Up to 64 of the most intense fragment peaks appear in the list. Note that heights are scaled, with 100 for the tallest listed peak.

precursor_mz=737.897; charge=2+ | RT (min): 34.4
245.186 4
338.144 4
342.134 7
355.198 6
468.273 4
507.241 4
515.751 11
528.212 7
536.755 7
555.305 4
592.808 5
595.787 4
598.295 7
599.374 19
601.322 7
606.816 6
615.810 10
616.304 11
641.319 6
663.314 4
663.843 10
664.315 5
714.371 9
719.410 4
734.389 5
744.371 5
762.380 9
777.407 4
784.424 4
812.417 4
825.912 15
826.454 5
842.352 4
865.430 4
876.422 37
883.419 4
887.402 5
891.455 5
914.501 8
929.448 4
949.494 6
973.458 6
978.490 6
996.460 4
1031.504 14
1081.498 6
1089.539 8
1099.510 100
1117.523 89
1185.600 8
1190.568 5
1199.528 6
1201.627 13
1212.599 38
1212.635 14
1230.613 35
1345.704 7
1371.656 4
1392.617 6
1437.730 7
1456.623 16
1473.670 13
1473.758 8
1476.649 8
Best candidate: YAGQDKVNPGSIIL (prob. 0.99)
PTMs: none
Bond coverage: 6 of 13
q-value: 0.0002
Source protein: Isocitrate dehydrogenase [NADP] (icd, P08200)
Residues: 345-358
Taxon: Escherichia coli
Measured neutral mass: 1473.779 Da
Peptide ends: one end was not made by the enzyme
Ions assigned: 245.186 = y2; 355.198 = int PGSI; 507.241 = b10-NH3²⁺; 515.751 = b10²⁺; 599.374 = y6; 615.810 = b12²⁺; 663.314 = b6; 663.843 = b13-NH3²⁺; 734.389 = a7; 744.371 = b7-H2O; 762.380 = b7; 876.422 = b8; 1089.539 = a11; 1099.510 = b11-H2O; 1117.523 = b11; 1212.599 = b12-H2O; 1230.613 = b12

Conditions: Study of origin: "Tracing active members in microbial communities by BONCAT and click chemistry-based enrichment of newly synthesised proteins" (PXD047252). Species listed for the study: Saccharomyces cerevisiae and Escherichia coli str. K-12 substr. W3110. The sample: extract: newly synthesised protein eluate (amino acid-blocked streptavidin beads). Digested with trypsin. Instrument | Bruker Daltonics timsTOF series.